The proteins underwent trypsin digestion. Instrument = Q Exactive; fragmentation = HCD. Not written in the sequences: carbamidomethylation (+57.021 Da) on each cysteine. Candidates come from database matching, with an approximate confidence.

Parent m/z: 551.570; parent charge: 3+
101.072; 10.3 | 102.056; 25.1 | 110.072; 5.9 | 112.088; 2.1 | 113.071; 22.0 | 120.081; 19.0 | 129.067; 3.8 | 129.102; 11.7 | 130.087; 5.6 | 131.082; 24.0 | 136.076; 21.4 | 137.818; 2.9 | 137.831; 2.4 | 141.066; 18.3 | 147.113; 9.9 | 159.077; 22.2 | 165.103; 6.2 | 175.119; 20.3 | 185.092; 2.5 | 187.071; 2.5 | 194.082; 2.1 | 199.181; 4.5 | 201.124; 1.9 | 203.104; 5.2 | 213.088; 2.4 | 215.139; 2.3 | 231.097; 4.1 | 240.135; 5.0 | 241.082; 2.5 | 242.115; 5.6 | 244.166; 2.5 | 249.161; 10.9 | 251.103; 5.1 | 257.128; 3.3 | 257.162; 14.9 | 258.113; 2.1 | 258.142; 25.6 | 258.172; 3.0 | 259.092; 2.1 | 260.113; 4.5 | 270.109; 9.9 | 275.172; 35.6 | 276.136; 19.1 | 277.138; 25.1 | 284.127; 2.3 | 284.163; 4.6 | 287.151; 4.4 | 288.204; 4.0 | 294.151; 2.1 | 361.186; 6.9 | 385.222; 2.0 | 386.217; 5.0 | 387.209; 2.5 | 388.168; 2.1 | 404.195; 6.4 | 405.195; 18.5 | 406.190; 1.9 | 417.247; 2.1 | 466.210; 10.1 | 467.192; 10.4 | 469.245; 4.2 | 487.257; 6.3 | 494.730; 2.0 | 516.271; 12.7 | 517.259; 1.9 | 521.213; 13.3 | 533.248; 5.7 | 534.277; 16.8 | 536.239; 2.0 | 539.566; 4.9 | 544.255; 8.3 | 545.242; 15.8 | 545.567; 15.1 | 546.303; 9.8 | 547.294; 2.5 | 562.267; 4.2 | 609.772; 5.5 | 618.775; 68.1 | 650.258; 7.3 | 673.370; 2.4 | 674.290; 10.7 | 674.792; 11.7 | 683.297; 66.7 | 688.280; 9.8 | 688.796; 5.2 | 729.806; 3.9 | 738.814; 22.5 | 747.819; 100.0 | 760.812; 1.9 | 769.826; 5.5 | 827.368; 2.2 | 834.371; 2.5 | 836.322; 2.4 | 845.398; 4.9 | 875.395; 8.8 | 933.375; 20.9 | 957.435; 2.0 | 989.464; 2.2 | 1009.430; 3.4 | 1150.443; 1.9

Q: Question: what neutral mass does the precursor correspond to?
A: By the relation M = (m/z − 1.00728) × 3, M is 1651.688 Da.

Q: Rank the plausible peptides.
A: GTEEFRPGEECGER
Confidence in the match: firm, 99%
Other possibilities: none found

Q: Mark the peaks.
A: 747.82 -> y12²⁺ | 618.78 -> y10²⁺ | 683.30 -> y11²⁺ | 102.06 -> immonium E | 131.08 -> a2 | 738.81 -> y12-H2O²⁺ | 159.08 -> b2 | 933.38 -> y8 | 175.12 -> y1 | 120.08 -> immonium F | 141.07 -> b2-H2O | 545.24 -> y9²⁺ | 545.57 -> prec-H2O³⁺ | 521.21 -> y4 | 674.79 -> y11-H2O²⁺ iso1 | 674.29 -> y11-H2O²⁺ | 467.19 -> y8²⁺ | 270.11 -> b3-H2O | 650.26 -> y5 | 361.19 -> y3 | 609.77 -> y10-H2O²⁺ | 203.10 -> internal TE-CO | 562.27 -> internal EEFR | 231.10 -> internal TE | 187.07 -> internal GE | 241.08 -> internal EE-H2O | 213.09 -> internal TE-H2O | 836.32 -> y7 | 284.13 -> internal PGE | 259.09 -> internal EE | 112.09 -> immonium R-NH3 | 536.24 -> y9-H2O²⁺

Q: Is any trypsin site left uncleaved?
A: Missed cleavages: none.

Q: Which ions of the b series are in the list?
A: b2.